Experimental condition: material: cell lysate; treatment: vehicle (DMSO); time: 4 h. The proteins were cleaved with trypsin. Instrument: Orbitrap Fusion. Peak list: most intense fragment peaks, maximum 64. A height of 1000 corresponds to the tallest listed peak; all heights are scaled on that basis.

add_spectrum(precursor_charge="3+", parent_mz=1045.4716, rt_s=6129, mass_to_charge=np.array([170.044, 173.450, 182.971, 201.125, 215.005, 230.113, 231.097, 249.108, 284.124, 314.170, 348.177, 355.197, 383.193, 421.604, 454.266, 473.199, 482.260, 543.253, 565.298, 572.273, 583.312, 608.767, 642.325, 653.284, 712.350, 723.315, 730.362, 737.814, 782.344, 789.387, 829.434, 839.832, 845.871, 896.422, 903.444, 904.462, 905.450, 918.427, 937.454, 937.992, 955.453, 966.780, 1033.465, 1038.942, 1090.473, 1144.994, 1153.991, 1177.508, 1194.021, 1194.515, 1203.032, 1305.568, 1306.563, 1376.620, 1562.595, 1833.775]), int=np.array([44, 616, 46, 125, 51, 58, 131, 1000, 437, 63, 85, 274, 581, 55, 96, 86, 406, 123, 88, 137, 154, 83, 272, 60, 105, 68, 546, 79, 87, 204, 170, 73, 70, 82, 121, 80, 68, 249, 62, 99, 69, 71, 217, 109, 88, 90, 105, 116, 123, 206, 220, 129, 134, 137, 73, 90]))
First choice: RQEEVFEDGSGAADADGVNETQVPADVVTE [very strong]
Mods: none
Calculated monoisotopic mass: 3133.3960 Da
Mass error: -1.0 ppm
Intensity explained: 72%
Bond coverage: 15 of 29
Source protein: DUF6110 family protein (WMQ36_17360, A0ABV1D8N3)
Location: 76-105
Organism: Enterocloster hominis
Neutral mass: 3133.393 Da
What each peak is:
249.108	y2
348.177	y3
730.362	y7
829.434	y8
543.253	b4
642.325	b5
789.387	b6
918.427	b7
1033.465	b8
1090.473	b9
1177.508	b10
1305.568	b12
653.284	b12²⁺
1376.620	b13
1833.775	b18
1038.942	b20²⁺
1203.032	b23²⁺
231.097	y2-H2O
712.350	y7-H2O
608.767	b11-H2O²⁺
737.814	b14-NH3²⁺
1144.994	b22-NH3²⁺
1194.021	b23-H2O²⁺
1194.515	b23-NH3²⁺
201.125	internal VT
230.113	internal TQ
284.124	internal PAD
314.170	internal DVV
383.193	internal VPAD
473.199	internal NETQ
482.260	internal PADVV
583.312	internal PADVVT
1306.563	b12+i